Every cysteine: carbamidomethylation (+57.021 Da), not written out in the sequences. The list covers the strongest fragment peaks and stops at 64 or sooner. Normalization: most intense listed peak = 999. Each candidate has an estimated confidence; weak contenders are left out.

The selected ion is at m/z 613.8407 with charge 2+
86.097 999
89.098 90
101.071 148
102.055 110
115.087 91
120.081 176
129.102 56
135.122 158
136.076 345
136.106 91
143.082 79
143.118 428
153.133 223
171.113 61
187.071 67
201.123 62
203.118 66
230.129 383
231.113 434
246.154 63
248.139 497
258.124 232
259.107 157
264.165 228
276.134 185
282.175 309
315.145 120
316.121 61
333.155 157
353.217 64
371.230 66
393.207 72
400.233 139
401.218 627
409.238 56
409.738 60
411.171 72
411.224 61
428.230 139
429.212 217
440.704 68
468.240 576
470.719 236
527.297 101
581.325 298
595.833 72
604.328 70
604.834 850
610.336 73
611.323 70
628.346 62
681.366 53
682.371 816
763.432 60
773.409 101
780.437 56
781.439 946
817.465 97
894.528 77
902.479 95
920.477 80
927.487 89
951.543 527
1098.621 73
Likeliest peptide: QFGIVTIGEEK[Label:13C(6)] (0.99)
Modifications: a heavy SILAC label on K11
Formula: C49[13C]6H89N13O18
Calculated monoisotopic mass: 1225.6650 Da
Precursor mass error: +1.5 ppm
Intensity explained: 71%
Bonds covered: 9 of 10
Organism: Mus musculus
Observed mass: 1225.667 Da
Order not fixed by the main ion series: G8-E9
Peak annotations: L/I immonium 86.097; a1 101.071; E immonium 102.055; F immonium 120.081; y1-H2O 135.122; y1-NH3 136.106; internal-GI-CO 143.118; y1 153.133; internal-GI 171.113; internal-GE 187.071; internal-VT 201.123; a2 248.139; b2-H2O 258.124; b2-NH3 259.107; y2-H2O 264.165; b2 276.134; y2 282.175; b3-H2O 315.145; b3 333.155; internal-GIVT 371.230; y3-H2O 393.207; b4-H2O 428.230; b4-NH3 429.212; y4 468.240; b5-H2O 527.297; y5 581.325; parent-H2O++ 604.834; b6-H2O 628.346; y6 682.371; y7-H2O 763.432; y7 781.439; y8 894.528; b9-H2O 927.487; y9 951.543; y10 1098.621

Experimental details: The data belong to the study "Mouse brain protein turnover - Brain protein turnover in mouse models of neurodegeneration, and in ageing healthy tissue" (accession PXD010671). organism=Mus musculus. Sample conditions: medium: heavy lysine (13C6-lysine) diet. The peptides come from proteins digested with trypsin. Fragmentation by HCD; spectra measured on Q Exactive.